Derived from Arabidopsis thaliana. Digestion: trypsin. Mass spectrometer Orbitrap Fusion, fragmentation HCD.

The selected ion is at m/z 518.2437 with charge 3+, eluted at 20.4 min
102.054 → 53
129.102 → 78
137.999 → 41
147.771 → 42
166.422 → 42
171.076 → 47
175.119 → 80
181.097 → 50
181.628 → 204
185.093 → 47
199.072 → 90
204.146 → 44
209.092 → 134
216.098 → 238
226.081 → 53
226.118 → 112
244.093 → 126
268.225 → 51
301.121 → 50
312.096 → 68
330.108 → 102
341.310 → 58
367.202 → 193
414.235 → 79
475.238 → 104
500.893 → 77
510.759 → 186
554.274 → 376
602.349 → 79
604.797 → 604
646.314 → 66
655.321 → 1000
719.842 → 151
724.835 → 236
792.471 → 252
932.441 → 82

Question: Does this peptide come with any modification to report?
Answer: No, there is none to report.

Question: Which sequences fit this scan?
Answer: {"NETTSATDRVESSR": 0.99}

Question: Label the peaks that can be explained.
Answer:
102.054: immonium E
175.119: y1
216.098: a2
226.081: b2-H2O
244.093: b2
367.202: y6^2
475.238: y8^2
510.759: y9^2
554.274: y10^2
604.797: y11^2
646.314: y12-H2O^2
655.321: y12^2
719.842: y13^2
932.441: y8-NH3

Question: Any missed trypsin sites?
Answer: The missed-cleavage count is 1, with no cut after R9.